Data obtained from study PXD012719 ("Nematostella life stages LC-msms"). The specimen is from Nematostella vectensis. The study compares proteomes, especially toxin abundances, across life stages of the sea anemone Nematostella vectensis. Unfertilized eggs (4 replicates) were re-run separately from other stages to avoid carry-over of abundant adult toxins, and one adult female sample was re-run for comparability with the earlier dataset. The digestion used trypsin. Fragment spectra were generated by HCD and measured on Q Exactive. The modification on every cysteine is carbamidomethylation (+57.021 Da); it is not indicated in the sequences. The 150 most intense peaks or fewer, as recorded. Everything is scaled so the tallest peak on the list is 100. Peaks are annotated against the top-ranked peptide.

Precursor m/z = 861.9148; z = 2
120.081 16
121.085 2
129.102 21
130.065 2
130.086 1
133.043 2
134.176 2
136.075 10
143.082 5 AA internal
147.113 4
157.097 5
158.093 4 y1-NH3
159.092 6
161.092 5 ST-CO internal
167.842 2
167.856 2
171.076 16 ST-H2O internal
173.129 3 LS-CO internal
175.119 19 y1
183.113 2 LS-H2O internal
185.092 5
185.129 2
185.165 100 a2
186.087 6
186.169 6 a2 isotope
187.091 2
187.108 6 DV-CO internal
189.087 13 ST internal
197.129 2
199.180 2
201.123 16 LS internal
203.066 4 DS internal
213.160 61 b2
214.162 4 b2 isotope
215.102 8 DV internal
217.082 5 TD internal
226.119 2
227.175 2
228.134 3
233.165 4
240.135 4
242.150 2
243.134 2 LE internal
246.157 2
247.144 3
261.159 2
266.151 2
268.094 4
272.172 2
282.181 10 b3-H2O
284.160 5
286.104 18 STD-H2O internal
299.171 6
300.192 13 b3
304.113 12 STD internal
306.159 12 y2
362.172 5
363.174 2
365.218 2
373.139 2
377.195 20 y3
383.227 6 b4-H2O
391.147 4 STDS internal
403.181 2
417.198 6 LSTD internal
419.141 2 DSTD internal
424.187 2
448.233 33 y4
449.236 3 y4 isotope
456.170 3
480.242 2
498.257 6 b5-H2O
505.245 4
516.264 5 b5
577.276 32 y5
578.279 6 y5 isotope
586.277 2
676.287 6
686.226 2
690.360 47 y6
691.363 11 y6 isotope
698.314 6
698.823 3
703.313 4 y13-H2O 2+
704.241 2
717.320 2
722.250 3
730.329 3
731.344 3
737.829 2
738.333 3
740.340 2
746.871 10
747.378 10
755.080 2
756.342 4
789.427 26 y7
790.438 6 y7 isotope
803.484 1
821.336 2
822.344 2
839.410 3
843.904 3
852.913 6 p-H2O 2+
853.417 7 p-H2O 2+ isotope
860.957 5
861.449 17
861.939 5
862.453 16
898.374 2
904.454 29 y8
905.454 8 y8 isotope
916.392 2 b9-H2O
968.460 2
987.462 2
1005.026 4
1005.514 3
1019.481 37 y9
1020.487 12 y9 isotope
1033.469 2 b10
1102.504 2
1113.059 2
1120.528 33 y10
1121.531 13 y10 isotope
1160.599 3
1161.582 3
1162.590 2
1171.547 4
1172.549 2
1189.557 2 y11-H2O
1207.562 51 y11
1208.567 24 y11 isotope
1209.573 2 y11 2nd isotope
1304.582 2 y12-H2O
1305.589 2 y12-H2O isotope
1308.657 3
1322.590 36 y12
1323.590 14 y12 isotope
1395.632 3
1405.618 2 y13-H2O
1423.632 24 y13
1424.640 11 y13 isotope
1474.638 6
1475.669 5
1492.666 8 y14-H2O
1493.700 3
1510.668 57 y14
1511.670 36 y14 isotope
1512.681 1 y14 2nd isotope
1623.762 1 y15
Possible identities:
* VLSTDSTDDVLEAAMR 99%
PTMs: none | Monoisotopic mass: 1721.8142 Da | Share of listed intensity explained: 75% | Cleavages seen: 15 of 15 | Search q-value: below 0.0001 | Species: Nematostella vectensis | Observed mass: 1721.815 Da | Residues whose order the peaks leave open: none